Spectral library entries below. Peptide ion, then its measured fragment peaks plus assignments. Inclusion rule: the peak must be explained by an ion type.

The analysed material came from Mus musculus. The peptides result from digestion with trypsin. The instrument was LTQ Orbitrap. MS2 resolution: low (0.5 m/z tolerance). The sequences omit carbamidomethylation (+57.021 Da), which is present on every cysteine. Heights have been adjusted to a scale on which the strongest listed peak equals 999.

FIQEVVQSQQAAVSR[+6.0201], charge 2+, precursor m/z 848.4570
268.23	182	y2
367.34	219	y3
438.35	195	y4
509.31	310	y5
589.23	70	a5
599.32	76	b5-18
617.22	237	b5
619.51	59	y6-18
637.40	199	y6
709.44	87	y13-18^2+
716.34	431	b6
718.40	64	y13^2+
765.51	215	y7
826.43	74	b7-18
834.52	93	y8-18
839.57	130	precursor-18^2+
931.69	88	b8
962.42	75	y9-18
980.56	535	y9
1059.51	97	b9
1079.54	489	y10
1178.60	74	y11
1187.57	186	b10
1258.68	271	b11
1307.82	70	y12
1329.58	513	b12
1410.85	69	b13-18
1428.63	999	b13
1515.60	115	b14
Confidence: 99%